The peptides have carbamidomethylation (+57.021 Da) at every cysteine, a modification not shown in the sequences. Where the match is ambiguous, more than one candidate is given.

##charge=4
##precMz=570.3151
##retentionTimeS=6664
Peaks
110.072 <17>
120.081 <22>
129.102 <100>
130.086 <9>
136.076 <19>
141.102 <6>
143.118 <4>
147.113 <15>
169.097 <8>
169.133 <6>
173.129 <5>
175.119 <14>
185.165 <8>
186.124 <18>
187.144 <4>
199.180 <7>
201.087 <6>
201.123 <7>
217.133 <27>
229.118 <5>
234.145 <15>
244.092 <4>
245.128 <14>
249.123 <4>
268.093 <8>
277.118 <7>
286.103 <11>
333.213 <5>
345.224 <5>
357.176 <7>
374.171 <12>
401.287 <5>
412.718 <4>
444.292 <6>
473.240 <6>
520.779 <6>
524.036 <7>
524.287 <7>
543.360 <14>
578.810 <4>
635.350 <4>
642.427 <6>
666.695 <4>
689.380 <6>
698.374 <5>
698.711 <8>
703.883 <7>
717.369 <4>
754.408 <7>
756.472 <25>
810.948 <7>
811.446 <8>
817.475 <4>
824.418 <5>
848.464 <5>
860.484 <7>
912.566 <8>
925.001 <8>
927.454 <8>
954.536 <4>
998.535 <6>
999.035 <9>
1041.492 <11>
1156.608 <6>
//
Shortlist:
- GKPFEVLTHLAMHKDQIVSK, probability 0.99
Mods: none
Calculated monoisotopic mass: 2277.2304 Da
Error: +0.4 ppm
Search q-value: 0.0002
Measured neutral mass: 2277.231 Da
Stretches of unproven order: G1-K2, A11-M12, D15-I17
Annotated peaks:
110.072	imm. H
120.081	imm. F
129.102	y1-H2O
130.086	y1-NH3
147.113	y1
169.097	b2-NH3
186.124	b2
234.145	y2
333.213	y3
357.176	internal DQI
374.171	internal PFE
473.240	internal PFEV
524.036	y18^4+
524.287	y18^4+ 13C
578.810	y10^2+
635.350	y11^2+
689.380	y6
698.374	y18^3+
698.711	y18^3+ 13C
703.883	y12^2+
754.408	y13^2+
810.948	y14^2+
811.446	y14^2+ 13C
817.475	y7
860.484	y15^2+
925.001	y16^2+
954.536	y8
998.535	y17^2+
999.035	y17^2+ 13C
1156.608	y10

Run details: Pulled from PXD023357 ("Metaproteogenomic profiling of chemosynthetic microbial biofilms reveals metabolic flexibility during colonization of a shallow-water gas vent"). Sample details: organism: microbial mat metagenome (Epsilon- and Gammaproteobacteria); material: filamentous microbial biofilm; setting: shallow-water marine gas vent, about 3 m depth; extract: total protein, Laemmli buffer and urea, in-gel trypsin digest; method: label-free nanoLC-MS/MS, C18, Q Exactive HF, data-dependent acquisition. The protease here was trypsin.